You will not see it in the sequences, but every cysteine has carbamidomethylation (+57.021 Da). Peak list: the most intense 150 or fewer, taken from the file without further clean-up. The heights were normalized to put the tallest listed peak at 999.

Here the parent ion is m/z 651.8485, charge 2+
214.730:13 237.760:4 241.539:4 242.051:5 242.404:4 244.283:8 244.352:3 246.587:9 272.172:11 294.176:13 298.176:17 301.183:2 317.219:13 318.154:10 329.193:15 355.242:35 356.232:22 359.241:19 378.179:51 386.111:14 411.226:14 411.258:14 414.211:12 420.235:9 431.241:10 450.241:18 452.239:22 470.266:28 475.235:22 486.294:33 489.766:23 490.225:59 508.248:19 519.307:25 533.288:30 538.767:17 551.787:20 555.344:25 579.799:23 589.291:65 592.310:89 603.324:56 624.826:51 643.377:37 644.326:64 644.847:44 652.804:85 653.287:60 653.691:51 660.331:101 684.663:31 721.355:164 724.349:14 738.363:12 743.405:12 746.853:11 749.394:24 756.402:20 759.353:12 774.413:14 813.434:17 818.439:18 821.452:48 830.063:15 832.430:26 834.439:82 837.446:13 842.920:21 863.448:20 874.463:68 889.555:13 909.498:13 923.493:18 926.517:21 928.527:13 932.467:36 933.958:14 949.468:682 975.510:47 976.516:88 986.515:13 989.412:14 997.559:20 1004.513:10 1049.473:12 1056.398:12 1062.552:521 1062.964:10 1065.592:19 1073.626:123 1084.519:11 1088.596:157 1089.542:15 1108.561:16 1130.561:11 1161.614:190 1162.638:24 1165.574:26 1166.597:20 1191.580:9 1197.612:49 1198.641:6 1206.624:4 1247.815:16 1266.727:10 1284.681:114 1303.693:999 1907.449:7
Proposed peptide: DVITK(hib)AVGEER [uncertain]
Neutral mass: 1301.682 Da
Fragment assignments: b(4)-H2O (411.226), y(4) (490.225), y(5) (589.291), y(6) (660.331), y(7) (874.463), y(8) (975.510), y(9) (1088.596)

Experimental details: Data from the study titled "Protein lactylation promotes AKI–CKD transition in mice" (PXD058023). Sample species: Mus musculus. Experimental condition: material: kidney. Proteolytic enzyme: trypsin. Instrument = timsTOF Pro. The peak lists were processed by MaxQuant, which moves fragments of known charge to their 1+ m/z.